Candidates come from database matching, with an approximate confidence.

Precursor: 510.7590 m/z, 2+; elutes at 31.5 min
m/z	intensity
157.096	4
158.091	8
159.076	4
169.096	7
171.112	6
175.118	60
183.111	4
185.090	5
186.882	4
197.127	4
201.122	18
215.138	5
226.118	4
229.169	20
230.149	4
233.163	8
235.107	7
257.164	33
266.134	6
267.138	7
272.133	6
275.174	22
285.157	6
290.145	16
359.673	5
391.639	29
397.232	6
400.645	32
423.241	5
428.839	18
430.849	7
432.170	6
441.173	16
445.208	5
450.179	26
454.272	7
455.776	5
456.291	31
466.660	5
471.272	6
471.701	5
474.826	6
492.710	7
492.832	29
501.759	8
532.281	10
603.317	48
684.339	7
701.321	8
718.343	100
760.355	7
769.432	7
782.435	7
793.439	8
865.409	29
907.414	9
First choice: [Acetyl]-LFDANKDR
ID confidence: 99%
Not ruled out: none found
Formula: C44H69N13O15
Precursor error: -0.2 ppm
Cleavages seen: 6 of 7
Organism: Homo sapiens
Order not fixed by the main ion series: N5-K6
Labelled peaks:
157.096	4	?
158.091	8	y1-NH3
159.076	4	?
169.096	7	?
171.112	6	?
175.118	60	y1
183.111	4	?
185.090	5	?
186.882	4	?
197.127	4	?
201.122	18	?
215.138	5	?
226.118	4	?
229.169	20	?
230.149	4	?
233.163	8	?
235.107	7	?
257.164	33	?
266.134	6	?
267.138	7	?
272.133	6	y2-H2O
275.174	22	a2
285.157	6	b2-H2O
290.145	16	y2
359.673	5	y6(2+)
391.639	29	?
397.232	6	?
400.645	32	?
423.241	5	?
428.839	18	?
430.849	7	?
432.170	6	?
441.173	16	?
445.208	5	?
450.179	26	?
454.272	7	?
455.776	5	?
456.291	31	?
466.660	5	?
471.272	6	?
471.701	5	?
474.826	6	?
492.710	7	?
492.832	29	?
501.759	8	?
532.281	10	y4
603.317	48	y5
684.339	7	?
701.321	8	y6-NH3
718.343	100	y6
760.355	7	?
769.432	7	?
782.435	7	?
793.439	8	?
865.409	29	y7
907.414	9	?

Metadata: Sample source (organism): Homo sapiens. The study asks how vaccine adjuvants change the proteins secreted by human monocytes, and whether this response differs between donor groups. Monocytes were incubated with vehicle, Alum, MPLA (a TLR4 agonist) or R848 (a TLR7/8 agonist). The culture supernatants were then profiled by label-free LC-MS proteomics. Sample details: material: monocyte culture supernatant (secretome); method: SDS-PAGE in-gel digest, nanoLC-MS/MS Q Exactive HCD, label-free. The digestion used trypsin. The technique used to fragment the peptides was HCD.